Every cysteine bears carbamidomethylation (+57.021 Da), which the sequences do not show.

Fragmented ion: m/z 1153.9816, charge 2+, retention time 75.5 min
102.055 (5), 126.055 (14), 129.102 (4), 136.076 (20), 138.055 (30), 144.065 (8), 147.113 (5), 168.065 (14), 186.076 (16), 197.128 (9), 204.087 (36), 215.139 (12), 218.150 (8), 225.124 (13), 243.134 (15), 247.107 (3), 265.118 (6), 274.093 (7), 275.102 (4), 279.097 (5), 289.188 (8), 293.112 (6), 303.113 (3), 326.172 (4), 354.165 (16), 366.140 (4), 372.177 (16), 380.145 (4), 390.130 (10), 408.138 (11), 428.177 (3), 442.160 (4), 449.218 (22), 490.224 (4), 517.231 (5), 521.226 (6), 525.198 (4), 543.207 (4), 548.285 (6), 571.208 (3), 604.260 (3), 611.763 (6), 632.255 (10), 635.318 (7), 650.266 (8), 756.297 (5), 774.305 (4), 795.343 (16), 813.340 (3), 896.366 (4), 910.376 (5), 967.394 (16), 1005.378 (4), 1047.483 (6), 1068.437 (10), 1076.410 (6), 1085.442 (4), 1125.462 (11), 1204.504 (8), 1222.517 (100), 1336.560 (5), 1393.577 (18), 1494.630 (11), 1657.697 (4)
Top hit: ELEYDYTGNPGTGDCSVCAAK [high, 99%]
Mods: only the fixed ones
Formula: C95H143N25O38S2
Monoisotopic mass: 2305.9467 Da
Intensity explained: 72%
What each peak is: 102.055 is a1, 129.102 is y1-H2O, 136.076 is Imm-Y, 147.113 is y1, 215.139 is a2, 218.150 is y2, 225.124 is b2-H2O, 243.134 is b2, 247.107 is int YT-H2O, 265.118 is int YT, 275.102 is int EY-H2O, 279.097 is int YD, 289.188 is y3, 293.112 is int EY, 303.113 is int CAA, 354.165 is b3-H2O, 372.177 is b3, 380.145 is int DYT, 390.130 is int EYD-H2O, 408.138 is int EYD, 428.177 is int PGTGD, 442.160 is int YDY, 449.218 is y4, 517.231 is b4-H2O, 521.226 is int LEYD, 543.207 is int YDYT, 548.285 is y5, 611.763 is y12++, 632.255 is b5-H2O, 635.318 is y6, 650.266 is b5, 795.343 is y7, 896.366 is b7-H2O, 910.376 is y8, 967.394 is y9, 1068.437 is y10, 1085.442 is b9, 1125.462 is y11, 1204.504 is y12-H2O, 1222.517 is y12, 1336.560 is y13, 1393.577 is y14, 1494.630 is y15, 1657.697 is y16

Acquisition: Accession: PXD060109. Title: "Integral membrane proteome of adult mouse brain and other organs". The sample is from Mus musculus. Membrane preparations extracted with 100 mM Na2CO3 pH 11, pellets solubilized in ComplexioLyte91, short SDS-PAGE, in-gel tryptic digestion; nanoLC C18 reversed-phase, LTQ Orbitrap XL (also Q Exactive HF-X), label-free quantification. The sample: genotype: wild type; material: intestine; extract: integral membrane fraction (carbonate-extracted); time: adult. Protease for the digest: trypsin.